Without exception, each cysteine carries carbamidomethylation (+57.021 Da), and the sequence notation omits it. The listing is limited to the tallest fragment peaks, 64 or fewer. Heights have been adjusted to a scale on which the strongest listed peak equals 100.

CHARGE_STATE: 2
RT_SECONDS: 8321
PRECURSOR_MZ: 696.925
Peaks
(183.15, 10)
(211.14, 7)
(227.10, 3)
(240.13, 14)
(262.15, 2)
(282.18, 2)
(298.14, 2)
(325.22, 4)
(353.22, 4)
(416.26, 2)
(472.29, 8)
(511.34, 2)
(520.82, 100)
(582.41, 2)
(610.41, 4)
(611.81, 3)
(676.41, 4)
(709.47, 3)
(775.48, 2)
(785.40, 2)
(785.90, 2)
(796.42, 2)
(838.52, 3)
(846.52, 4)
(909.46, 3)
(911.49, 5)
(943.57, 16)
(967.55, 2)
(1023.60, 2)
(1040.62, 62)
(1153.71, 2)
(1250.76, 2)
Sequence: AAPLPPAVFLGLAR [99%]
Monoisotopic mass: 1391.8289 Da
Share of listed intensity explained: 86%
Bond coverage: 8 of 13
Taxon: Homo sapiens
Order taken from the database: F9-L10, G11-R14
Marked peaks: 183.15 is int(PL-CO) | 211.14 is int(PL) | 240.13 is b3 | 282.18 is int(APL) | 325.22 is a4 | 353.22 is b4 | 416.26 is y4 | 472.29 is y9++ | 520.82 is y10++ | 676.41 is y6 | 775.48 is y7 | 846.52 is y8 | 943.57 is y9 | 1023.60 is y10-NH3 | 1040.62 is y10 | 1153.71 is y11 | 1250.76 is y12

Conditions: Species sampled: Homo sapiens. The sample: run type: fraction series; material: cell lysate tryptic digest; method: 2D SCX-RP UHPLC-MS/MS, long gradients; fraction: SCX 100 mM salt step. Frag. method: HCD.